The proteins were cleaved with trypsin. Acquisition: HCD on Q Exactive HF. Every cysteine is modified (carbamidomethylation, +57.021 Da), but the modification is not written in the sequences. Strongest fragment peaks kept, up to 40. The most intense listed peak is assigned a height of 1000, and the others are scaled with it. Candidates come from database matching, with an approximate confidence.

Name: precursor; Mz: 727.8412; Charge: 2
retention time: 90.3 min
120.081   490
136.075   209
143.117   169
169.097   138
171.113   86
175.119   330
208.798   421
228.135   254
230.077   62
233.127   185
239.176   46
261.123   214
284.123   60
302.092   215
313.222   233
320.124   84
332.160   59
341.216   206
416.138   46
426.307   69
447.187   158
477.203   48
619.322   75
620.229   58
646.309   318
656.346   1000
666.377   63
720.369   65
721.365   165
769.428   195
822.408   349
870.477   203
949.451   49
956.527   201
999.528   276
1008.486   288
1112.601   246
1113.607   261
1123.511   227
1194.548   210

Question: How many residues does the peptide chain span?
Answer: 12 amino acid residues.

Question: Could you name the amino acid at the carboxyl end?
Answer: R, arginine.

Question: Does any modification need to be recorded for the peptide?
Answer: Yes, the peptide is modified: deamidation on N4.

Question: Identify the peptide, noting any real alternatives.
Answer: YPAN[Deamidated]WTGLNFDR [0.99]

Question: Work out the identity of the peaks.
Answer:
120.081  F immonium
136.075  Y immonium
175.119  y1
233.127  a2
261.123  b2
284.123  internal PAN[Deamidated]
332.160  b3
447.187  b4
646.309  y11++
721.365  y6
822.408  y7
1008.486  y8
1123.511  y9
1194.548  y10

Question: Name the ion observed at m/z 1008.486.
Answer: The peak at m/z 1008.486 is assigned to y8, which represents the last 8 residues (WTGLNFDR), charge 1+.

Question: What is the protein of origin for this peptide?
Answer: Fructose-1,6-bisphosphate aldolase, class II (BSQ49_08535, A0A3Q8CKL4, Liquorilactobacillus hordei), residues 181 to 192.

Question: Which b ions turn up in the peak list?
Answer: b2, b3 and b4.

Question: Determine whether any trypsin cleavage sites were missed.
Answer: None.